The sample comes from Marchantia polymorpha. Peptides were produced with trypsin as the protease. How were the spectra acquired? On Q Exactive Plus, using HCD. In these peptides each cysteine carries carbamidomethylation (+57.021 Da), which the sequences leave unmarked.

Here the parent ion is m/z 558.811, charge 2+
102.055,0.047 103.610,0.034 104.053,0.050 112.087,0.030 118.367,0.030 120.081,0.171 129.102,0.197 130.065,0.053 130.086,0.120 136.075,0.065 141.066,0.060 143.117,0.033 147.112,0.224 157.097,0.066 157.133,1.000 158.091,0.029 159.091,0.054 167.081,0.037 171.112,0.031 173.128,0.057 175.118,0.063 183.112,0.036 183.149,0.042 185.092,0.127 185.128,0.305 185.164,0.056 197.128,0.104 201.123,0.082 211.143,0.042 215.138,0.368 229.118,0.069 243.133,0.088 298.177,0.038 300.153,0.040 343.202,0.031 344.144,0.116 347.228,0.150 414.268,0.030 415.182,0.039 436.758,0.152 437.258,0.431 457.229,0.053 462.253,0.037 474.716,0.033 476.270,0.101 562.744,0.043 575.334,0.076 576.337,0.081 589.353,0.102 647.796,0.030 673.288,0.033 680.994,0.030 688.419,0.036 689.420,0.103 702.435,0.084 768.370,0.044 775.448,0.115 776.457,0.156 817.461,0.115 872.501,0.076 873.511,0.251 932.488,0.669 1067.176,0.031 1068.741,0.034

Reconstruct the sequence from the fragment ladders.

Precursor: m/z 558.811; charge: 2+; neutral mass: 1115.607 Da.

y series, read from the C-terminus, starting from water plus a proton (19.018):
y1 147.112: +128.094 = K
y3 347.228: +200.116 = a gap consistent with L/I + S, or T + V
y4 476.270: +129.042 = E
y5 589.353: +113.083 = L/I
y6 702.435: +113.082 = L/I
y7 817.461: +115.026 = D
y8 932.488: +115.027 = D
Going from the last y ion to the whole peptide (MH+): 184.13 = a gap consistent with A + L/I

b ladder (N-terminus first), start = proton (1.007):
b2 185.128: +184.121 = a gap consistent with A + L/I
b3 300.153: +115.025 = D
b4 415.182: +115.029 = D

From these steps alone: {184.121}DDLLE{200.116}K. L is written for L/I.

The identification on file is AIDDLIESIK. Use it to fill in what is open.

The gap of 184.121 is AI, calculated 184.121.
The gap of 200.116 is SI, calculated 200.116.
The whole peptide comes to 1115.607 Da, against 1115.607 measured.

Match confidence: very strong
Annotation: 102.06 [imm E] | 129.10 [y1-18] | 130.09 [y1-17] | 147.11 [y1] | 157.13 [a2] | 173.13 [int SI-28] | 183.11 [int SI-18] | 185.13 [b2] | 201.12 [int SI] | 229.12 [int ID] | 300.15 [b3] | 344.14 [int IDD] | 347.23 [y3] | 415.18 [b4] | 457.23 [int IDDL] | 476.27 [y4] | 589.35 [y5] | 702.44 [y6] | 817.46 [y7] | 932.49 [y8]
Looks chimeric with: ELPSIIDSLK (2+, m/z 557.82): 243.13 [b2] | 462.25 [y4] | 575.33 [y5] | 688.42 [y6] | 775.45 [y7] | 872.50 [y8]